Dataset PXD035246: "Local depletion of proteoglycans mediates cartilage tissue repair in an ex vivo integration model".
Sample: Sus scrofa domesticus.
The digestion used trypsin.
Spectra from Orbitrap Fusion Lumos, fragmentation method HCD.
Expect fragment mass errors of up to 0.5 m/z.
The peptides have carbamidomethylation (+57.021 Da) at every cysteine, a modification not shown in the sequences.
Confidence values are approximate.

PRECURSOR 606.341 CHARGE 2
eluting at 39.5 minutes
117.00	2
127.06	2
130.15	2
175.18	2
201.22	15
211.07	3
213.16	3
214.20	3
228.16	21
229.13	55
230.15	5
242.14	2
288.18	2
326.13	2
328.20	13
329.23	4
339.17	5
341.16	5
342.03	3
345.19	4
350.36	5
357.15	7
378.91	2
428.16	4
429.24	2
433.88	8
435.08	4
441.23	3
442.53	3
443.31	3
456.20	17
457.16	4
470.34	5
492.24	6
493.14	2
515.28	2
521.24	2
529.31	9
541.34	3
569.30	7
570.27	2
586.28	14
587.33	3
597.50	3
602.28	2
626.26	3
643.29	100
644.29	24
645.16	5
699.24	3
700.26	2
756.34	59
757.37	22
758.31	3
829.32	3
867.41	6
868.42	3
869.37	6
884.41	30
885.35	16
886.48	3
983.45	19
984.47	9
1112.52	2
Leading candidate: VEVQIGGPGSLR
Probability: 99%
Lower-ranked matches: none found
Formula: C52H90N16O17
Calculated mass: 1210.6670 Da
Share of listed intensity explained: 76%
Backbone bonds with an ion: 9 of 11
Stretches of unproven order: P8-S10
Peak assignments:
175.18 y1
201.22 a2
211.07 b2-H2O
229.13 b2
288.18 y2
328.20 b3
357.15 y3-H2O
428.16 a4
456.20 b4
457.16 b4 13C
492.24 y10(2+)
529.31 y5
541.34 a5
586.28 y6
587.33 y6 13C
643.29 y7
644.29 y7 13C
756.34 y8
757.37 y8 13C
867.41 y9-NH3
868.42 y9-NH3 13C
884.41 y9
885.35 y9 13C
983.45 y10
984.47 y10 13C
1112.52 y11